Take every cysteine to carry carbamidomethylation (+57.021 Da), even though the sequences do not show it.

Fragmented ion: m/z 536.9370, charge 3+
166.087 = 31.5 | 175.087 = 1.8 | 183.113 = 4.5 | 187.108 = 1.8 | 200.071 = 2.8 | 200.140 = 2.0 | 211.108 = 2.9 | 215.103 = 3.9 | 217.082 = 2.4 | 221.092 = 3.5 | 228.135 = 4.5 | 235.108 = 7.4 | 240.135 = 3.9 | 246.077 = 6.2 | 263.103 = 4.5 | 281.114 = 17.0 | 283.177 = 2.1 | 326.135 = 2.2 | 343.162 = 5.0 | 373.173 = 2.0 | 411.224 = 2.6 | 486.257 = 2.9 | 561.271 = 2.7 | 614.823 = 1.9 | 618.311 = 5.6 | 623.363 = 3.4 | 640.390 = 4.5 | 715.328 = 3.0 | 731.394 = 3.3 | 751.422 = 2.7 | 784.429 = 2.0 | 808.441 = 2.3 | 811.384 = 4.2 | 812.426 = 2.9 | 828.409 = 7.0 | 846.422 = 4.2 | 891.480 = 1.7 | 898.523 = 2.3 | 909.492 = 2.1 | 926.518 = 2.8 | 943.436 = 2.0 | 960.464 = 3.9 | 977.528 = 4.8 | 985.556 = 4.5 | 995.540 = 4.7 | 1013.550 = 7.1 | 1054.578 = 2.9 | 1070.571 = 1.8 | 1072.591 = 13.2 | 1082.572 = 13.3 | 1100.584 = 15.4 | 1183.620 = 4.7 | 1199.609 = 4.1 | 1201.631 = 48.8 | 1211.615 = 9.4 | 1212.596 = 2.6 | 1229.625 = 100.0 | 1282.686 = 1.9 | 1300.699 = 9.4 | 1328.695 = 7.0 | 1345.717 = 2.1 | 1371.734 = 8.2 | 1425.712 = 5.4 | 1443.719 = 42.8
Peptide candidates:
- RRVVEQGTSSEVDF	confident
PTMs: none | Calculated mass: 1607.7903 Da | Bonds covered: 7 of 13 | Measured neutral mass: 1607.789 Da | Cleavage: one end was not made by the enzyme | Order taken from the database: R1-E5, Q6-T8
Fragment assignments: 166.09 (y1) | 187.11 (int(VD-CO)) | 215.10 (int(VD)) | 217.08 (int(SE)) | 263.10 (y2-H2O) | 281.11 (y2) | 623.36 (b5-NH3) | 640.39 (b5) | 751.42 (b6-NH3) | 808.44 (b7-NH3) | 898.52 (a8) | 909.49 (b8-NH3) | 926.52 (b8) | 985.56 (a9) | 995.54 (b9-H2O) | 1013.55 (b9) | 1072.59 (a10) | 1082.57 (b10-H2O) | 1100.58 (b10) | 1201.63 (a11) | 1211.62 (b11-H2O) | 1212.60 (b11-NH3) | 1229.63 (b11) | 1300.70 (a12) | 1328.70 (b12) | 1425.71 (b13-H2O) | 1443.72 (b13)

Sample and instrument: The specimen is from Caenorhabditis elegans. Experimental condition: strain: syp-4::ha(ie29); gfp::cosa-1(meIs8); genotype: HA-tagged SYP-4, GFP-tagged COSA-1; material: meiotic nuclei from germline; time: young adult (48 hours after L1); medium: peptone-enriched nematode growth medium with E. coli OP50; treatment: bait: anti-HA antibody (SYP-4::HA); extract: anti-HA immunoprecipitation, in-gel digestion. Protein digestion was performed with chymotrypsin.